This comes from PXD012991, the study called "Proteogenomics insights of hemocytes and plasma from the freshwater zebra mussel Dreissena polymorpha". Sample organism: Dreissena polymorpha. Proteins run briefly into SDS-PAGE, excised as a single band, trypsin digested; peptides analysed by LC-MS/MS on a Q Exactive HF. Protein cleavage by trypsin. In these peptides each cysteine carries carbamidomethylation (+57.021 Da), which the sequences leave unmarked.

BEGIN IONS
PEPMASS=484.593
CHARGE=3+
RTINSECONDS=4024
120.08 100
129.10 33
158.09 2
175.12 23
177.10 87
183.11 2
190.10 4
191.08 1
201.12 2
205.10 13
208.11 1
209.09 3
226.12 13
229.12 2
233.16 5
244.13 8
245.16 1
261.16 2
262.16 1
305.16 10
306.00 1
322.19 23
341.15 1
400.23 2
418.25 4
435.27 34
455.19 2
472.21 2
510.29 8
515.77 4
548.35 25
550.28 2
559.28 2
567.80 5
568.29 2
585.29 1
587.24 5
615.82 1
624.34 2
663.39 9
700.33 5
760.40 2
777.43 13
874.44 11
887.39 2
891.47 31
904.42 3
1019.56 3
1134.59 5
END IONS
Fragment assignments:
| m/z | ion |
|---|---|
| 120.08 | imm(F) |
| 158.09 | y1-NH3+ |
| 175.12 | y1+ |
| 177.10 | a2+ |
| 201.12 | int(LD-CO) |
| 205.10 | b2+ |
| 229.12 | int(LD) |
| 233.16 | int(FL-CO) |
| 244.13 | int(DK) |
| 261.16 | int(FL) |
| 305.16 | y2-NH3+ |
| 322.19 | y2+ |
| 418.25 | y3-NH3+ |
| 435.27 | y3+ |
| 510.29 | y8++ |
| 548.35 | y4+ |
| 559.28 | y9-NH3++ |
| 567.80 | y9++ |
| 615.82 | y10-NH3++ |
| 624.34 | y10++ |
| 663.39 | y5+ |
| 760.40 | y6-NH3+ |
| 777.43 | y6+ |
| 874.44 | y7-NH3+ |
| 887.39 | b8-NH3+ |
| 891.47 | y7+ |
| 904.42 | b8+ |
| 1019.56 | y8+ |
| 1134.59 | y9+ |
Peptide candidates: {"GFLDKNNDLLFR": 0.99}
Mods: none; Formula: C66H102N18O19; Theoretical neutral mass: 1450.7569 Da; Explained intensity: 83%; Bond coverage: 10 of 11; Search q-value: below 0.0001; Protein: Uncharacterized protein (DPMN_013757, A0A9D4S3Y4); Position in protein: 188-199; Precursor neutral mass: 1450.757 Da